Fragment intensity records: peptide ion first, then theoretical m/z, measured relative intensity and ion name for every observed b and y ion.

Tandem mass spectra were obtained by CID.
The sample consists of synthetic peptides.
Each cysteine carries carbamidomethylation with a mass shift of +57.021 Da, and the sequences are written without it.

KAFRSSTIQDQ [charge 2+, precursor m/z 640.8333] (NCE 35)
262.103   40 (y2)
390.162   50 (y3)
446.256   20 (b8 2+)
503.246   70 (y4)
510.285   150 (b9 2+)
541.267   20 (y9 2+)
567.799   999 (b10 2+)
576.786   100 (y10 2+)
590.341   70 (b5)
604.294   60 (y5)
677.373   20 (b6)
778.358   40 (y7)
891.505   170 (b8)
934.459   10 (y8)
1019.563   100 (b9)
1081.527   40 (y9)
1134.590   130 (b10)
1152.564   100 (y10)

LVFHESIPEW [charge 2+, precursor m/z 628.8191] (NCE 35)
205.097   30 (y1)
334.140   10 (y2)
431.193   929 (y3)
497.287   20 (b4)
526.774   30 (b9 2+)
544.277   30 (y4)
572.277   20 (y9 2+)
713.362   20 (b6)
826.446   999 (b7)
923.499   20 (b8)
1044.479   20 (y8)
1052.541   150 (b9)

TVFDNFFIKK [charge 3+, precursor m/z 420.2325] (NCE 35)
201.123   110 (b2)
398.739   10 (y6 2+)
456.253   10 (y7 2+)
529.787   999 (y8 2+)
579.321   30 (y9 2+)

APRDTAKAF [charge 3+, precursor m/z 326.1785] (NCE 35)
166.086   40 (y1)
220.616   190 (b4 2+)
237.123   10 (y2)
269.155   30 (y5 2+)
271.140   70 (b5 2+)
306.659   20 (b6 2+)
365.218   50 (y3)
370.706   40 (b7 2+)
404.719   160 (y7 2+)
406.225   80 (b8 2+)
436.255   80 (y4)
440.225   20 (b4)
453.246   999 (y8 2+)
537.303   70 (y5)
541.273   10 (b5)

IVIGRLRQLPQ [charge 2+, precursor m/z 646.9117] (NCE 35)
213.160   138 (b2)
244.129   999 (y2)
357.213   103 (y3)
383.265   69 (b4)
404.779   344 (b7 2+)
455.783   69 (y7 2+)
468.809   551 (b8 2+)
484.293   103 (y8 2+)
485.272   69 (y4)
525.351   792 (b9 2+)
539.366   276 (b5)
540.835   241 (y9 2+)
573.877   723 (b10 2+)
590.370   172 (y10 2+)
641.373   103 (y5)
652.450   69 (b6)
754.457   379 (y6)
808.552   310 (b7)
910.558   34 (y7)
936.610   69 (b8)
967.580   69 (y8)
1049.694   138 (b9)
1080.664   69 (y9)
1146.747   69 (b10)

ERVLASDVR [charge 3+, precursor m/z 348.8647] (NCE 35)
175.119   250 (y1)
238.627   583 (y4 2+)
249.655   166 (b4 2+)
274.187   666 (y2)
285.174   500 (b5 2+)
328.690   166 (b6 2+)
330.687   250 (y6 2+)
385.219   166 (b3)
386.203   166 (b7 2+)
389.214   333 (y3)
458.272   166 (y8 2+)
476.246   999 (y4)
498.303   250 (b4)
547.283   250 (y5)
569.341   250 (b5)

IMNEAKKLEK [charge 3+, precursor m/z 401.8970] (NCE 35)
147.113   20 (y1)
245.132   60 (b2)
359.175   160 (b3)
389.239   70 (y3)
464.768   10 (b8 2+)
480.280   759 (y8 2+)
488.217   50 (b4)
517.334   30 (y4)
529.289   90 (b9 2+)
545.800   999 (y9 2+)
559.254   10 (b5)
716.466   10 (y6)